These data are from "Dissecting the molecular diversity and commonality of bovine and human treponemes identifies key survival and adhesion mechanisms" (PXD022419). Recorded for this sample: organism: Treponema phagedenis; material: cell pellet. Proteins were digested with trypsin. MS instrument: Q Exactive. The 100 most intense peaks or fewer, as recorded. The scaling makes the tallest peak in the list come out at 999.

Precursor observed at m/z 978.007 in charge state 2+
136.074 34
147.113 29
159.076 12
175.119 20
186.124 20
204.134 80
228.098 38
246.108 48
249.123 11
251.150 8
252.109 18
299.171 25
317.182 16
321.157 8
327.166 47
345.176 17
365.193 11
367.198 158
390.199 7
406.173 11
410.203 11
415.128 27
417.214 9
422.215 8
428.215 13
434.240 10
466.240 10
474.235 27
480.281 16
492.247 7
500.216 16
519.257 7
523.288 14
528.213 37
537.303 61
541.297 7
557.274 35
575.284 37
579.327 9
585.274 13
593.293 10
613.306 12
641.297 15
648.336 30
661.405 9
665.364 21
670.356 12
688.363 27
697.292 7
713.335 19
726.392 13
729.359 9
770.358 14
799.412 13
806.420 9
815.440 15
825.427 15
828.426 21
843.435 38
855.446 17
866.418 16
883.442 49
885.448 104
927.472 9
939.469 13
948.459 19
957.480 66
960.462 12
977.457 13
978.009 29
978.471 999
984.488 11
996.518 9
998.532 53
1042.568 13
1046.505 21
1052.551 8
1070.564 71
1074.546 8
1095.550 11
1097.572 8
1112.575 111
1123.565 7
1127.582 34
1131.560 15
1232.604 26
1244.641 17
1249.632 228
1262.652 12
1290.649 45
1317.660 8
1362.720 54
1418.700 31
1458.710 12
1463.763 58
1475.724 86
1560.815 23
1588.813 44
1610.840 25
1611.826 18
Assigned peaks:
y1 +K 147.11
y2 +G 204.13
y3 +Y 367.20
y4 +I 480.28
y5 +G 537.30
y6 +Q 665.36
y7 +Y 828.43
y8 +G 885.45
y9 +I 998.53
y10 +N 1112.58
y11 +H 1249.63
y12 +I 1362.72
y13 +T 1463.76
y14 +F 1610.84
y15++ +V 855.45
y17++ +GS 927.47
b2 +TG 159.08
b3 +S 246.11
b4 +V 345.18
b5 +F 492.25
b6 +T 593.29
b8 +IH 843.44
b9 +N 957.48
b10 +I 1070.56
b11 +G 1127.58
b12 +Y 1290.65
b13 +Q 1418.70
b14 +G 1475.72
b15 +I 1588.81
y2-H2O 186.12
y6-NH3 648.34
y10-NH3 1095.55
y11-NH3 1232.60
b3-H2O 228.10
b4-H2O 327.17
b5-H2O 474.24
b6-H2O 575.28
b7-H2O 688.36
b8-H2O 825.43
b9-H2O 939.47
b10-H2O 1052.55
b14-NH3 1458.71
b14-H2O++ 729.36
a4 317.18
a8 815.44
a10 1042.57
a12 1262.65
a15 1560.82
parent++ 978.01
internal FT 249.12
internal IH 251.15
internal HN 252.11
internal QGI 299.17
internal IHN 365.19
internal GYQG 406.17
internal HNIG 422.22
internal TIHN 466.24
Y immonium 136.07
Interpretation: TGSVFTIHNIGYQGIYGK
Confidence: 0.99
Molecular formula: C90H135N23O26
Calculated monoisotopic mass: 1953.9949 Da
Share of listed intensity explained: 57%
Source protein: Glycogen synthase (glgA, A0A0B7GT63)
Position in protein: 162-179
Stretches of unproven order: none